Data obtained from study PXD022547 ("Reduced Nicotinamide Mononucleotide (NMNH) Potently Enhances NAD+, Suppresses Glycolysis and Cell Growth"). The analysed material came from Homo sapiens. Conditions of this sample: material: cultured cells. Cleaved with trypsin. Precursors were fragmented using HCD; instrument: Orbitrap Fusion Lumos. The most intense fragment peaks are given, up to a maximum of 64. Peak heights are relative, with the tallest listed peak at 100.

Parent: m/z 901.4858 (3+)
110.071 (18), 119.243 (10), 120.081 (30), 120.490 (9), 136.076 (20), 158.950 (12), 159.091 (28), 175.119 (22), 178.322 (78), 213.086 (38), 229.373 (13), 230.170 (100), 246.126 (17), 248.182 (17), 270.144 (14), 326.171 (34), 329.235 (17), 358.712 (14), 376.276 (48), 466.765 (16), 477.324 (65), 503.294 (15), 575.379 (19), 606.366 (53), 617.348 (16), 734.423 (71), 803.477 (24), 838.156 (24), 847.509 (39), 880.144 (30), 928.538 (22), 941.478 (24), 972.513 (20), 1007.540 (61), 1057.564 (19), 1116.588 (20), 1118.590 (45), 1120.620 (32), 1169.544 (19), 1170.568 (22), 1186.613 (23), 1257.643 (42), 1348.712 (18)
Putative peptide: GLDWVK[TMT6plex]EEAPDILC[Carbamidomethyl]LQETK[TMT6plex]
P(correct): 0.99
Error: -1.7 ppm
Share of listed intensity explained: 57%
Bonds covered: 12 of 18
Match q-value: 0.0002
Protein's organism: Homo sapiens
Observed mass: 2701.436 Da
Ion assignments:
mz,ion
159.091,imm(W)
213.086,int PD
230.170,intact tag
326.171,int PDI
358.712,y4-H2O++
376.276,y1
477.324,y2
606.366,y3
617.348,y8++
734.423,y4
847.509,y5
928.538,b6
1007.540,y6
1057.564,y14-H2O++
1120.620,y7
1186.613,b8
1257.643,b9
1348.712,y9